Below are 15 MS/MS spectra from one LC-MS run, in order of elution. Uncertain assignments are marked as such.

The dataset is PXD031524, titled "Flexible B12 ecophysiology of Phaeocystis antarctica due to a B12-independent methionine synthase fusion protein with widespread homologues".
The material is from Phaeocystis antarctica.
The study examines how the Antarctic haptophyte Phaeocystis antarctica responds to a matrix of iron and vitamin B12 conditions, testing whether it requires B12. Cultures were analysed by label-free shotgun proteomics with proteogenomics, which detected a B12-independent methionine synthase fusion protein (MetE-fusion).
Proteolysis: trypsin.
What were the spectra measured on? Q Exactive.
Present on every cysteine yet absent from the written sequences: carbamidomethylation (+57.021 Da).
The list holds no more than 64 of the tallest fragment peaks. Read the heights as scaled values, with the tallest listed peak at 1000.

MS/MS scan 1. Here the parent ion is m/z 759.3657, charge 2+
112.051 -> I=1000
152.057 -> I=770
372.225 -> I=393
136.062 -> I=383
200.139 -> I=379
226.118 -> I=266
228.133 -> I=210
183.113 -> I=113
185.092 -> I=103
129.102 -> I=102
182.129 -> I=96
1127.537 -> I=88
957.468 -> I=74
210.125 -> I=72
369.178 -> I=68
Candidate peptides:
1) QVVSM[Oxidation]AEAGGAEPQK (confidence 60%)
Labelled peaks: {"372.23": "y3", "957.47": "y10", "228.13": "b2", "129.10": "y1-H2O", "1127.54": "y12-CH4SO", "210.13": "b2-H2O", "200.14": "a2"}

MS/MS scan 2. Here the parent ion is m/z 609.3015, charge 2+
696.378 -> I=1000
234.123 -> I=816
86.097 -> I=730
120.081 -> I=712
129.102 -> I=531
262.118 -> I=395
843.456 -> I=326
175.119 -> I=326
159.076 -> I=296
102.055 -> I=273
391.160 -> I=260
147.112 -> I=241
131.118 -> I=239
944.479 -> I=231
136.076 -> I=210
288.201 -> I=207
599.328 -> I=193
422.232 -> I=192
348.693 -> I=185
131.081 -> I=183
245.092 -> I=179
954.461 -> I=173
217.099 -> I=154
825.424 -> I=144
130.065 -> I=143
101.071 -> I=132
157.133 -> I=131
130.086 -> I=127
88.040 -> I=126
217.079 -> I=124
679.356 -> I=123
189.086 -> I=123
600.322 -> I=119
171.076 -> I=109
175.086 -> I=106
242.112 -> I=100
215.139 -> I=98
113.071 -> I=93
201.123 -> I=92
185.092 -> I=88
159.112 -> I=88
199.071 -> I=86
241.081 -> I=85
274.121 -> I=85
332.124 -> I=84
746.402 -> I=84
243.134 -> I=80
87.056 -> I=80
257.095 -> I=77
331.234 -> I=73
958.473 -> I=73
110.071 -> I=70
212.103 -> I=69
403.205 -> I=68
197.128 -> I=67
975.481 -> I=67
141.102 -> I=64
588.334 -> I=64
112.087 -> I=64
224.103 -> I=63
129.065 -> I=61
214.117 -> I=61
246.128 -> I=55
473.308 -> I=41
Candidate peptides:
1) ASTDPSADAAALK (confidence 99%)
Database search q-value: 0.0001
Labelled peaks: {"147.11": "y1", "331.23": "y3", "473.31": "y5", "588.33": "y6", "746.40": "y8", "843.46": "y9", "422.23": "y9++", "159.08": "b2", "129.10": "y1-H2O", "130.09": "y1-NH3", "242.11": "b3-H2O", "131.08": "a2", "214.12": "internal AAA", "86.10": "Imm-L/I", "88.04": "Imm-D"}

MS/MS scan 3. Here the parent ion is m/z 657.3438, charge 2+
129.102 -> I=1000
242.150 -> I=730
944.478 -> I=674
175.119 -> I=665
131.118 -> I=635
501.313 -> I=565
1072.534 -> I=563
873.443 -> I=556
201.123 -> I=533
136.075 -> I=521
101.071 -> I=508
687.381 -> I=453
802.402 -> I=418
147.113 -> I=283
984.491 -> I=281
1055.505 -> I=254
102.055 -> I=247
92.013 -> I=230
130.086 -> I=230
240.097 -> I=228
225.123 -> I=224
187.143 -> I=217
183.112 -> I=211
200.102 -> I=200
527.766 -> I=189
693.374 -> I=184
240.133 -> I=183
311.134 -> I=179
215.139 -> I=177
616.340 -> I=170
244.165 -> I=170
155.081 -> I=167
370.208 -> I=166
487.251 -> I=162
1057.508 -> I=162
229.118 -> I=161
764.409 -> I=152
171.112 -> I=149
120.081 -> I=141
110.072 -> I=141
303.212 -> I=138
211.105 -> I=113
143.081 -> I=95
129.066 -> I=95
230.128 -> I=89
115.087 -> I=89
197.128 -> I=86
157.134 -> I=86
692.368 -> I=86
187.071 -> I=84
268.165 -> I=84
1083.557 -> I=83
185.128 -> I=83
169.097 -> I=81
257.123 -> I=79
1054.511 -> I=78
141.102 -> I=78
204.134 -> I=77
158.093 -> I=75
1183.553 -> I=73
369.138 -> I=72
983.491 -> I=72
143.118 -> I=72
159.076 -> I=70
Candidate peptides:
1) LQQAADADAAALR (confidence 99%)
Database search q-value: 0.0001
Labelled peaks: {"175.12": "y1", "501.31": "y5", "616.34": "y6", "687.38": "y7", "802.40": "y8", "873.44": "y9", "944.48": "y10", "1072.53": "y11", "242.15": "b2", "370.21": "b3", "158.09": "y1-NH3", "1055.51": "y11-NH3", "527.77": "y11-H2O++", "225.12": "b2-NH3", "101.07": "Imm-Q"}

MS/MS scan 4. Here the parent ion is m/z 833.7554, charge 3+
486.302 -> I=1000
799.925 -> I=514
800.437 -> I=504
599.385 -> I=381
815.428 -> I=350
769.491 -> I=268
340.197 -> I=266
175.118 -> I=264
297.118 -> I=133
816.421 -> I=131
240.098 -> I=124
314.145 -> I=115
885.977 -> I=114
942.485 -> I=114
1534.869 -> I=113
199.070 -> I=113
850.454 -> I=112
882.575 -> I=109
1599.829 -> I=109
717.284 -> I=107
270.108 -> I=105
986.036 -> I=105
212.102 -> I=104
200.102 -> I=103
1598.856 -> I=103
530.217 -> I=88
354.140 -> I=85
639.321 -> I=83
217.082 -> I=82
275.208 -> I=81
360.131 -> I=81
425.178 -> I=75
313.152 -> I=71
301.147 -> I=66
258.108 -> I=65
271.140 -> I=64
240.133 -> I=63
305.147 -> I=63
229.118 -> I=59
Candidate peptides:
1) ASEQNAQATPSQM[Oxidation]EQLGLLPNKK (confidence 90%)
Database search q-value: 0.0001
Labelled peaks: {"275.21": "y2", "486.30": "y4", "599.39": "y5", "769.49": "y7", "882.58": "y8", "1598.86": "y14", "799.93": "y14++", "850.45": "y15++", "885.98": "y16++", "530.22": "b5", "270.11": "b3-H2O", "199.07": "internal SE-H2O", "200.10": "internal AQ", "212.10": "internal PN", "217.08": "internal SE", "240.10": "internal EQ-H2O", "258.11": "internal EQ", "271.14": "internal AQA", "313.15": "internal PSQ", "314.15": "internal QNA", "340.20": "internal PNK", "717.28": "internal PSQM[Oxidation]EQ"}

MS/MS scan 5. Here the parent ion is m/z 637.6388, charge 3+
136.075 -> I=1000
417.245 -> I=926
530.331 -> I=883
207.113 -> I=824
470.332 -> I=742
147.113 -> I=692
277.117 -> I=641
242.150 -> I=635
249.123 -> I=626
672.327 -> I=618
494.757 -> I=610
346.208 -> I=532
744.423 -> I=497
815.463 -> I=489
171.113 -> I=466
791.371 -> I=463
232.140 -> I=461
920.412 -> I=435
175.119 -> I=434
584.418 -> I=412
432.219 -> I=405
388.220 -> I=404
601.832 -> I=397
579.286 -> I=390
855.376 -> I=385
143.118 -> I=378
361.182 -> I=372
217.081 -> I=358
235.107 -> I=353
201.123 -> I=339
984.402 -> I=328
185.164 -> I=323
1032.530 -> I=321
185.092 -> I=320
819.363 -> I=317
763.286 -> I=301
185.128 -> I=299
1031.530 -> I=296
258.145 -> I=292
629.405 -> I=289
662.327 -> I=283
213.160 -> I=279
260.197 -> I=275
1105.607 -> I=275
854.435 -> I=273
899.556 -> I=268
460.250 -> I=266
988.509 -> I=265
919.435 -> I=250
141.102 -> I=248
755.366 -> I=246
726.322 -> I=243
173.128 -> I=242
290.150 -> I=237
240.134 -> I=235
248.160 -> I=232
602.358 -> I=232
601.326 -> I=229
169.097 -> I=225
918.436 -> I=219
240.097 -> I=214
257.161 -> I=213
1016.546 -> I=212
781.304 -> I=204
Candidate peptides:
1) AYTTGDGDVSEADVIAAQK (confidence 99%)
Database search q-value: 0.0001
Labelled peaks: {"147.11": "y1", "346.21": "y3", "417.25": "y4", "530.33": "y5", "744.42": "y7", "815.46": "y8", "1031.53": "y10", "235.11": "b2", "781.30": "b8", "257.16": "y2-H2O", "258.15": "y2-NH3", "763.29": "b8-H2O", "207.11": "a2", "136.08": "Imm-Y", "1032.53": "y10 M+1"}
Probable co-eluting peptide: AAFEEM[Oxidation]FAEGR (2+, m/z 637.28): y1 175.12, y2 232.14, b3 290.15, y3 361.18, y4 432.22, y5 579.29, y6 726.32, y8 984.40

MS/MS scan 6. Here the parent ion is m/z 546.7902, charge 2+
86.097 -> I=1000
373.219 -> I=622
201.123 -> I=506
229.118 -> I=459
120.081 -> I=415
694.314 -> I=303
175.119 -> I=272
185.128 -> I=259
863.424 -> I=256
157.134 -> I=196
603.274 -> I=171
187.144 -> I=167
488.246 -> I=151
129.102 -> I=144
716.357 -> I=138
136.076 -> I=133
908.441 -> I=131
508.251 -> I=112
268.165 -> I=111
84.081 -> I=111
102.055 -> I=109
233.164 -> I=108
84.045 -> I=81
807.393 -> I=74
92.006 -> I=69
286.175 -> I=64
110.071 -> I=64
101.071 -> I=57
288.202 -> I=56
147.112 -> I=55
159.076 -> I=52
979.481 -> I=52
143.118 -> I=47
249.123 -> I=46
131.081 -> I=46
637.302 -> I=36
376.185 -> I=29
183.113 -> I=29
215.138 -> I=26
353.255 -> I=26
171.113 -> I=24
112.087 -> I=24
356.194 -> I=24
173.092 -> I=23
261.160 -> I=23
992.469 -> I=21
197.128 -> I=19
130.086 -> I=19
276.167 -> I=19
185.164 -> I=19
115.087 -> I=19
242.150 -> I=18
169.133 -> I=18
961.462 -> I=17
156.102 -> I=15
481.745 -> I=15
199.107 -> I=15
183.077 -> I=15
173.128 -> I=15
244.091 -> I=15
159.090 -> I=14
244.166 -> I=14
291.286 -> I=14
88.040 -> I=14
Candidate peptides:
1) IATLGEGFER (confidence 99%)
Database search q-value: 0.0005
Labelled peaks: {"175.12": "y1", "508.25": "y4", "694.31": "y6", "807.39": "y7", "908.44": "y8", "979.48": "y9", "185.13": "b2", "286.18": "b3", "268.17": "b3-H2O", "157.13": "a2", "143.12": "internal LG-CO", "171.11": "internal LG", "173.09": "internal AT", "187.14": "internal TL-CO", "197.13": "internal TL-H2O", "215.14": "internal TL", "244.09": "internal GEG", "84.05": "Imm-E-H2O", "86.10": "Imm-L/I", "102.06": "Imm-E", "112.09": "Imm-R-NH3", "120.08": "Imm-F"}

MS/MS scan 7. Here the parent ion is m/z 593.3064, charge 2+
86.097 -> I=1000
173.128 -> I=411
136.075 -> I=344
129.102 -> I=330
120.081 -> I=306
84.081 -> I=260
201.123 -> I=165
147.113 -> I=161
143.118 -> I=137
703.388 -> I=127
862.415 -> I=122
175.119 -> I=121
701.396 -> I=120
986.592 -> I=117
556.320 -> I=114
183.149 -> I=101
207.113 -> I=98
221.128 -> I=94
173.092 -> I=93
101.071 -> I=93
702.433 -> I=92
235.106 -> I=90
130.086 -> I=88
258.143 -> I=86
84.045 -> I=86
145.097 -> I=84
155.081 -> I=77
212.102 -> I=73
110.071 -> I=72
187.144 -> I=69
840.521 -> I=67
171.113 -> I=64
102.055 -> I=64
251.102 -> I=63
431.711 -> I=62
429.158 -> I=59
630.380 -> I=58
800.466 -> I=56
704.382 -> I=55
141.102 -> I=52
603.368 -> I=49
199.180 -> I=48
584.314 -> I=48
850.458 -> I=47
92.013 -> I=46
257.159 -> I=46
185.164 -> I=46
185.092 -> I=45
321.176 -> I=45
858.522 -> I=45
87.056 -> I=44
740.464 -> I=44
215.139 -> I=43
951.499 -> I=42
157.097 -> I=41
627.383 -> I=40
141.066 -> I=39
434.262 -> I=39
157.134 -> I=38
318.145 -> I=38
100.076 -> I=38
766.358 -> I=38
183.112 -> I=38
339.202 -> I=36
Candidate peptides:
1) YATFFGPNIR (confidence 99%)
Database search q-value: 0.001
Labelled peaks: {"175.12": "y1", "556.32": "y5", "703.39": "y6", "850.46": "y7", "951.50": "y8", "235.11": "b2", "318.15": "b3-H2O", "766.36": "b7-H2O", "207.11": "a2", "86.10": "Imm-L/I", "87.06": "Imm-N", "120.08": "Imm-F", "136.08": "Imm-Y"}

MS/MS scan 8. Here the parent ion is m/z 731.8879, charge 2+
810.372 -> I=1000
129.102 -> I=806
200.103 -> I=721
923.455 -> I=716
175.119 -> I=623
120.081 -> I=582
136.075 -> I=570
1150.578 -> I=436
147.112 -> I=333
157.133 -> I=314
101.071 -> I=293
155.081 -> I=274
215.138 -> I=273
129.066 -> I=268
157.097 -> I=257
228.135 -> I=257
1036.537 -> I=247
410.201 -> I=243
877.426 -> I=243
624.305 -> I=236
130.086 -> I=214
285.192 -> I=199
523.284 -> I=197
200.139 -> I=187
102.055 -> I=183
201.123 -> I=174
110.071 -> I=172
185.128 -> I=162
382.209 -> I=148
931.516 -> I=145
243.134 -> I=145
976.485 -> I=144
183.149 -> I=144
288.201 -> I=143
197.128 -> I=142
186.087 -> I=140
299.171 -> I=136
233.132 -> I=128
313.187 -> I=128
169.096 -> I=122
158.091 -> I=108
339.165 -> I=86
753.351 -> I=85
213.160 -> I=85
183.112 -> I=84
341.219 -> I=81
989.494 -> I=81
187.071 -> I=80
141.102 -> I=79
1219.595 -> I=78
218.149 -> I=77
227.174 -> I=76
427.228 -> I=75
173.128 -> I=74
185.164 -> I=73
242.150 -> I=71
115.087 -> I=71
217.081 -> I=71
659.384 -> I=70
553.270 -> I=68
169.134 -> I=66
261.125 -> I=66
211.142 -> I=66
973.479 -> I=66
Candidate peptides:
1) GAAINLLGEAYQSR (confidence 99%)
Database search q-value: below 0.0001
Labelled peaks: {"175.12": "y1", "553.27": "y4", "624.31": "y5", "753.35": "y6", "810.37": "y7", "923.46": "y8", "1036.54": "y9", "1150.58": "y10", "129.07": "b2", "200.10": "b3", "313.19": "b4", "427.23": "b5", "158.09": "y1-NH3", "410.20": "b5-NH3", "523.28": "b6-NH3", "101.07": "a2", "285.19": "a4", "157.13": "internal AI-CO", "185.13": "internal AI", "187.07": "internal GE", "200.14": "internal IN-CO", "227.17": "internal LL", "228.14": "internal IN", "299.17": "internal AIN", "341.22": "internal INL", "102.06": "Imm-E", "136.08": "Imm-Y"}

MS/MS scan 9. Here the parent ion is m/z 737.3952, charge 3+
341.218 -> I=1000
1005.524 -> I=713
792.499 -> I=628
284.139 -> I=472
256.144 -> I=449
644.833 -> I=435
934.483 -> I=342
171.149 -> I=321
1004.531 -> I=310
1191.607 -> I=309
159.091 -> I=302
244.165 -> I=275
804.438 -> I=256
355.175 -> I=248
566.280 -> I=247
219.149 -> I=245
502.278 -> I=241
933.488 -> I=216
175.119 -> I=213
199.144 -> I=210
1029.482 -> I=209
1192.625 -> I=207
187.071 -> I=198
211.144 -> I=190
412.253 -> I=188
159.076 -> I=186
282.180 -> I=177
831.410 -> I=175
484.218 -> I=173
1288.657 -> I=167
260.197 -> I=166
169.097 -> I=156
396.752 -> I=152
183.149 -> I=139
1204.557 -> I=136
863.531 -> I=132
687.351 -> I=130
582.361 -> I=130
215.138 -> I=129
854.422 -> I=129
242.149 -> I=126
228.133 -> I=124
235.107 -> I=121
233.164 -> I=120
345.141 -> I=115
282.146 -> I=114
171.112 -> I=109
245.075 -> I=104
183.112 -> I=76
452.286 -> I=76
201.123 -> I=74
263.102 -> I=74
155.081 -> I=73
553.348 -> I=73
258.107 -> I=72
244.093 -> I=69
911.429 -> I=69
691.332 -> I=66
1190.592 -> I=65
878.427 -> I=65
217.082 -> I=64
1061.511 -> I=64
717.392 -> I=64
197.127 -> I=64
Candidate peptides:
1) VVTFDELQASGEAAPLAVAPPK (confidence 90%)
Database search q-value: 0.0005
Labelled peaks: {"244.17": "y2", "341.22": "y3", "171.11": "y3++", "412.25": "y4", "582.36": "y6", "792.50": "y8", "396.75": "y8++", "863.53": "y9", "199.14": "b2", "691.33": "b6", "282.18": "b3-H2O", "171.15": "a2", "242.15": "internal AVA", "258.11": "internal GEA", "345.14": "internal ASGE", "452.29": "internal PLAVA"}

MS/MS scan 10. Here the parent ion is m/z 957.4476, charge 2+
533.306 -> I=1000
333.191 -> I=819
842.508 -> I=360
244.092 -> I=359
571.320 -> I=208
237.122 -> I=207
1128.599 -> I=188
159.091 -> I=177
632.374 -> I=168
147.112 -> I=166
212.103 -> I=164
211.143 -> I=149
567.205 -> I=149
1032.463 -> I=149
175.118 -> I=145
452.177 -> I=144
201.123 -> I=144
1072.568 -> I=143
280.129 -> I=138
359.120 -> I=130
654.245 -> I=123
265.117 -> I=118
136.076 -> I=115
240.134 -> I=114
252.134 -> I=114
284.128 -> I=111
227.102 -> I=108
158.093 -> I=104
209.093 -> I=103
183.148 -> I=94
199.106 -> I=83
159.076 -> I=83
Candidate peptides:
1) EPAGDDSNGDNPLVSIWK (confidence 90%)
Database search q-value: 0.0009
Labelled peaks: {"147.11": "y1", "333.19": "y2", "533.31": "y4", "632.37": "y5", "842.51": "y7", "1128.60": "y10", "227.10": "b2", "209.09": "b2-H2O", "280.13": "b3-H2O", "452.18": "b5-H2O", "567.21": "b6-H2O", "199.11": "a2", "183.15": "internal PL-CO", "201.12": "internal SI", "211.14": "internal PL", "212.10": "internal NP", "244.09": "internal AGD", "359.12": "internal AGDD", "159.09": "Imm-W"}

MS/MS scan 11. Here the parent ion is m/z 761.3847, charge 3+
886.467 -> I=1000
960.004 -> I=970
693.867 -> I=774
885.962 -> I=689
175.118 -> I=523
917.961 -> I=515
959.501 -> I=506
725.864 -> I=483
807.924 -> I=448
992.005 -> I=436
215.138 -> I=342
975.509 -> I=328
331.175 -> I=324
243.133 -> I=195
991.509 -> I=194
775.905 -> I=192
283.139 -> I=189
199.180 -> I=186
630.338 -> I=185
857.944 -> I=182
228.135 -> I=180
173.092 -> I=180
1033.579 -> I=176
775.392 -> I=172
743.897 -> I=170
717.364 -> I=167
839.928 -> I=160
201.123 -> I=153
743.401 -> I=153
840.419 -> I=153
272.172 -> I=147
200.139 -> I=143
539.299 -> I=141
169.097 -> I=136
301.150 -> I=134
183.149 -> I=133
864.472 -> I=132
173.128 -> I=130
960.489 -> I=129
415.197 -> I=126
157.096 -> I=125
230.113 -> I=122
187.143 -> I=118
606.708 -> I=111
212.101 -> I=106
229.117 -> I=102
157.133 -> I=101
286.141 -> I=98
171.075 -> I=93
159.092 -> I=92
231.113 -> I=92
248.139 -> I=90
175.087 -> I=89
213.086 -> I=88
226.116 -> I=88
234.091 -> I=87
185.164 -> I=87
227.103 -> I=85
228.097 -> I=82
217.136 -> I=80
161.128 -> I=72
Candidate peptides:
1) ATQFGVEVPM[Oxidation]EFGAFNIRPR (confidence 90%)
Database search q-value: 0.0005
Labelled peaks: {"175.12": "y1", "272.17": "y2", "539.30": "y9++", "725.86": "y12++", "775.39": "y13++", "839.93": "y14++", "917.96": "y16++", "991.51": "y17++", "173.09": "b2", "301.15": "b3", "693.87": "y12-CH4SO++", "743.40": "y13-CH4SO++", "807.92": "y14-CH4SO++", "885.96": "y16-CH4SO++", "959.50": "y17-CH4SO++", "283.14": "b3-H2O", "286.14": "internal GVE", "743.90": "y13-CH4SO++ M+1", "886.47": "y16-CH4SO++ M+1", "960.00": "y17-CH4SO++ M+1", "992.01": "y17++ M+1"}

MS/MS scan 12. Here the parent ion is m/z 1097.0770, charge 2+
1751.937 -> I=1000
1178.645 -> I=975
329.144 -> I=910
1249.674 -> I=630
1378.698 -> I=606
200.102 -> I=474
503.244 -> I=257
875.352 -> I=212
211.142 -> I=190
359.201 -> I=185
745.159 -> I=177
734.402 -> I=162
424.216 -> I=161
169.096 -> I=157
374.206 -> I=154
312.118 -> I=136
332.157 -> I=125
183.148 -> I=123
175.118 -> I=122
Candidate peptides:
1) QAELPLYEAPAYLSAQVTTK (confidence 90%)
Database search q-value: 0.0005
Labelled peaks: {"734.40": "y7", "1178.65": "y11", "1249.67": "y12", "1378.70": "y13", "1751.94": "y16", "200.10": "b2", "329.14": "b3", "312.12": "b3-NH3", "424.22": "b4-H2O", "169.10": "internal AP", "183.15": "internal LP-CO", "211.14": "internal LP", "332.16": "internal PAY", "374.21": "internal PLY"}

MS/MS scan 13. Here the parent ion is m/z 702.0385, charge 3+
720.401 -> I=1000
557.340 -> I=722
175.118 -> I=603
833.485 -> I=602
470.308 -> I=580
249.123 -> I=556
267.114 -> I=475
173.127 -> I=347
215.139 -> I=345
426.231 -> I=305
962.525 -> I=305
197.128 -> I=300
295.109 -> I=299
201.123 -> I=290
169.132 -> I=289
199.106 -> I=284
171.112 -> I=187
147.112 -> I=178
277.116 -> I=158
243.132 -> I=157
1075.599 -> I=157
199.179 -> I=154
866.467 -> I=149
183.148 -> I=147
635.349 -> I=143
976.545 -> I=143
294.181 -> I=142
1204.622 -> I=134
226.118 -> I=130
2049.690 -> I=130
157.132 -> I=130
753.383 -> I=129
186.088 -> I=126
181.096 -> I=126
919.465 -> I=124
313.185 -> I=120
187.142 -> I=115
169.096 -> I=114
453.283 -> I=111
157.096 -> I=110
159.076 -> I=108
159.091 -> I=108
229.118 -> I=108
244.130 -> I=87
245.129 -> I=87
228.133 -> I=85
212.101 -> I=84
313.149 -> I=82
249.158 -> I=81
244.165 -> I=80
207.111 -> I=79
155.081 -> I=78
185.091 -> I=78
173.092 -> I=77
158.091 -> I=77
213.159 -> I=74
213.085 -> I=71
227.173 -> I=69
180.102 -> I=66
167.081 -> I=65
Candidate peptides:
1) FEPTLNPTELELYSPVVR (confidence 90%)
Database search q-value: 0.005
Labelled peaks: {"175.12": "y1", "470.31": "y4", "557.34": "y5", "720.40": "y6", "833.49": "y7", "962.53": "y8", "1075.60": "y9", "277.12": "b2", "158.09": "y1-NH3", "453.28": "y4-NH3", "249.12": "a2", "313.15": "internal NPT", "426.23": "internal PTLN"}

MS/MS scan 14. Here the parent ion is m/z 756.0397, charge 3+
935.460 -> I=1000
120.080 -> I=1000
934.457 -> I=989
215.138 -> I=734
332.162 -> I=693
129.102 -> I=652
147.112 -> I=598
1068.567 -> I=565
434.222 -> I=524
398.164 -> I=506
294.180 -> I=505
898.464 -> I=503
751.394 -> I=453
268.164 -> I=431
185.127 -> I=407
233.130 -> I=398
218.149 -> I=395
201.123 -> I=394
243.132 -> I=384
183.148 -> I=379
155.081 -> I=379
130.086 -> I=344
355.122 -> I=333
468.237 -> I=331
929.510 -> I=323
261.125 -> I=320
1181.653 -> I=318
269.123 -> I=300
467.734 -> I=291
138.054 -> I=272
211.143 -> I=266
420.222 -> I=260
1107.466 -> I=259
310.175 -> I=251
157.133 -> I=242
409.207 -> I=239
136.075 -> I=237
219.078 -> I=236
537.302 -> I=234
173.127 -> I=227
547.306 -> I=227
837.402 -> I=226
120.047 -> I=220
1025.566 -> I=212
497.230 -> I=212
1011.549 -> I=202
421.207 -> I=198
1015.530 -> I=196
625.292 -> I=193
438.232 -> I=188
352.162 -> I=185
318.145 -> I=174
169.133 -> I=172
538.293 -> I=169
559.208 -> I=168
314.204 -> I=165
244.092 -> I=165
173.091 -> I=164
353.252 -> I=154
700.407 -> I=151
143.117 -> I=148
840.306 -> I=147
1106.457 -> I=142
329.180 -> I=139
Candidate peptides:
1) EAGDFGFDPLGLLPGNEVQYK (confidence 90%)
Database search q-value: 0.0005
Labelled peaks: {"147.11": "y1", "310.18": "y2", "438.23": "y3", "537.30": "y4", "837.40": "y7", "934.46": "y8", "467.73": "y8++", "1106.46": "b11", "129.10": "y1-H2O", "130.09": "y1-NH3", "420.22": "y3-H2O", "421.21": "y3-NH3", "355.12": "b4-H2O", "559.21": "b6-H2O", "173.09": "a2", "244.09": "internal AGD", "268.16": "internal PLG", "269.12": "internal PGN", "352.16": "internal FGF", "398.16": "internal PGNE", "497.23": "internal PGNEV", "625.29": "internal PGNEVQ", "120.08": "Imm-F", "136.08": "Imm-Y", "468.24": "y8++ M+1", "935.46": "y8 M+1"}
Probable co-eluting peptide: LAM[Oxidation]IGIFGFLAESK (2+, m/z 756.91): b2 185.13, b3 332.16, y4 434.22, y5 547.31, y7 751.39, y8 898.46, y9 1011.55, y10 1068.57, y11 1181.65

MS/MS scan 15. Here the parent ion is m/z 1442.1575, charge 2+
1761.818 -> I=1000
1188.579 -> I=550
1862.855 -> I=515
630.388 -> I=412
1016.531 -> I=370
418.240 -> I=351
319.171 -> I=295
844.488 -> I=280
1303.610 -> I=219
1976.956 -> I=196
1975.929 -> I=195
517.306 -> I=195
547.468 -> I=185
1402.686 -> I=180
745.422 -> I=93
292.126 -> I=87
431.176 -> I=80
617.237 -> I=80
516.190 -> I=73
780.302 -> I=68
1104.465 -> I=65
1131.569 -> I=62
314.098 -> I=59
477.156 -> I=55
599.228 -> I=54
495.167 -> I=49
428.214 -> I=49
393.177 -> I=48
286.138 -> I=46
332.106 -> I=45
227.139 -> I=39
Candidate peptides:
1) GEVDDTYQITPFDVDGDGDVDLVVGSR (confidence 99%)
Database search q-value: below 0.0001
Labelled peaks: {"319.17": "y3", "418.24": "y4", "517.31": "y5", "630.39": "y6", "745.42": "y7", "844.49": "y8", "1016.53": "y10", "1131.57": "y11", "1188.58": "y12", "1303.61": "y13", "1402.69": "y14", "1761.82": "y17", "1862.86": "y18", "1975.93": "y19", "286.14": "b3", "516.19": "b5", "617.24": "b6", "780.30": "b7", "599.23": "b6-H2O", "1104.47": "b10-H2O", "292.13": "internal YQ", "314.10": "internal DDT-H2O", "332.11": "internal DDT", "393.18": "internal TYQ", "431.18": "internal VDDT", "495.17": "internal DDTY"}